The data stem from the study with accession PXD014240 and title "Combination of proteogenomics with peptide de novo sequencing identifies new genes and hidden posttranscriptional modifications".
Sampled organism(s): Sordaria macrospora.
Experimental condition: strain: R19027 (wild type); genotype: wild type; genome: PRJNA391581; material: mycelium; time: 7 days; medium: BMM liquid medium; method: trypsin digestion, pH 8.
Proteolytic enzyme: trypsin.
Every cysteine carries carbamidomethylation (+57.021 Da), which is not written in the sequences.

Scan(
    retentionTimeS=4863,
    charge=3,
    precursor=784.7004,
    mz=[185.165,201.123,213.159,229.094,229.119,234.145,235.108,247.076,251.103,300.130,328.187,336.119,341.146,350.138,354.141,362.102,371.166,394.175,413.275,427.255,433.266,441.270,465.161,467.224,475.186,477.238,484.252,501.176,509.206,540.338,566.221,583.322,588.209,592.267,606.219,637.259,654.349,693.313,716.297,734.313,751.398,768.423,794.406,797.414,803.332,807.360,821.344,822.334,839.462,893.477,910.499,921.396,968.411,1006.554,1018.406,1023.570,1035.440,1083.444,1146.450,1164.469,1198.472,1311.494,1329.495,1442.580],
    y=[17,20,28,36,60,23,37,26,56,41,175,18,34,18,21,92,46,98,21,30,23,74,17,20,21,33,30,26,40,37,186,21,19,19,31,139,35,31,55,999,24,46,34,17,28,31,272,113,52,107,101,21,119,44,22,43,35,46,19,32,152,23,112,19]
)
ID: LDVLVNNAAIMDDFSPAGDCSK [0.99]
PTMs: only the fixed ones
Chemical formula: C99H158N26O36S2
Theoretical neutral mass: 2351.0773 Da
Mass error: +0.9 ppm
Explained intensity: 84%
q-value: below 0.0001
Protein: Uncharacterized protein (SMACR_01294, A0A8S8ZWB9)
Protein's organism: Sordaria macrospora
Peak annotations: {"185.165": "internal-VL-CO", "201.123": "a2", "213.159": "internal-VL", "229.094": "internal-NN", "229.119": "b2", "234.145": "y2", "235.108": "internal-FS", "247.076": "internal-MD", "300.130": "internal-NNA", "328.187": "b3", "341.146": "internal-PAGD", "362.102": "internal-MDD", "371.166": "internal-NNAA", "394.175": "y3", "413.275": "a4", "427.255": "internal-DVLV", "441.270": "b4", "465.161": "internal-DDFS", "475.186": "internal-IMDD", "501.176": "internal-PAGDC", "509.206": "y4", "540.338": "b5", "566.221": "y5", "588.209": "internal-PAGDCS", "637.259": "y6", "716.297": "y7-H2O", "734.313": "y7", "751.398": "b7-NH3", "768.423": "b7", "803.332": "y8-H2O", "821.344": "y8", "839.462": "b8", "893.477": "b9-NH3", "910.499": "b9", "968.411": "y9", "1006.554": "b10-NH3", "1023.570": "b10", "1083.444": "y10", "1198.472": "y11", "1311.494": "y12-H2O", "1329.495": "y12", "1442.580": "y13"}
Probable co-eluting peptide: DYGADNFFFLENNNTDSSQR, charge 3, m/z 785.34; its peaks: b3 336.119, y4 477.238, y5 592.267, y6 693.313, y7 807.360, y8 921.396, y9 1035.440